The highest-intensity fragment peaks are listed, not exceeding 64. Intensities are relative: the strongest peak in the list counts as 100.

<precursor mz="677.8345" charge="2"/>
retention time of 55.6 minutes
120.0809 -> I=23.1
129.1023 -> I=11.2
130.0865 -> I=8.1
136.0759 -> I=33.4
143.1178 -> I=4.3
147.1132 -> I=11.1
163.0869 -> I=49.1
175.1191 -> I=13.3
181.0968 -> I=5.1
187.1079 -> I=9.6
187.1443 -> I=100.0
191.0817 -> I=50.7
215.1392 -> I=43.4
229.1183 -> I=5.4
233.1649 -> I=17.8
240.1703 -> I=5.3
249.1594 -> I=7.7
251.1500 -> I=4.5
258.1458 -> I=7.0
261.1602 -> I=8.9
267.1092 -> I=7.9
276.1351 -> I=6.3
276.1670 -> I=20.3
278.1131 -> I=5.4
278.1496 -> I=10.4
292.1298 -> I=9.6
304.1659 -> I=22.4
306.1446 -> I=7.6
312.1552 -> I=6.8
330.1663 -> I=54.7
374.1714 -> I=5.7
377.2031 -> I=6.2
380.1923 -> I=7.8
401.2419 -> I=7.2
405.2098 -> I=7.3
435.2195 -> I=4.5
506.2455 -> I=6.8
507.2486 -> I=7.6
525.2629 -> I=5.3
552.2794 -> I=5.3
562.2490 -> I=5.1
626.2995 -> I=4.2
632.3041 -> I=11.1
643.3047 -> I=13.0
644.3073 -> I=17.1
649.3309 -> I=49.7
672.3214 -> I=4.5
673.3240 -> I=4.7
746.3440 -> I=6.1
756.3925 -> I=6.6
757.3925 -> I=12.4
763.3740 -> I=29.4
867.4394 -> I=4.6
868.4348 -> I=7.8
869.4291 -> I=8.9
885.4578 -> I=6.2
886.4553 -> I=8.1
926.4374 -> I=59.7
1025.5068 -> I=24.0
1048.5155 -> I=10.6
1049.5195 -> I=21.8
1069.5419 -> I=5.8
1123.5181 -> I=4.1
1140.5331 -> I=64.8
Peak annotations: 187.1443 -> a2, 1140.5331 -> y9, 926.4374 -> y7, 330.1663 -> b3, 649.3309 -> y5, 215.1392 -> b2, 136.0759 -> immonium Y, 763.3740 -> y6, 1025.5068 -> y8, 120.0809 -> immonium F, 276.1670 -> y2, 175.1191 -> y1, 632.3041 -> y5-NH3, 405.2098 -> y3, 312.1552 -> b3-H2O, 746.3440 -> y6-NH3, 374.1714 -> int(PFE), 229.1183 -> int(LD), 278.1131 -> int(YN), 552.2794 -> y4
Putative IDs:
  TLDVYNPFETR: 0.99
Modified residues: none
Molecular formula: C61H91N15O20
Theoretical neutral mass: 1353.6565 Da
Matched intensity: 56%
Protein match: Secretory carrier-associated membrane protein 3 (SCAMP3, O14828)
Location: 37-47
Order taken from the database: T1-L2

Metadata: Sample source (organism): Homo sapiens. Ion dissociation was performed by HCD.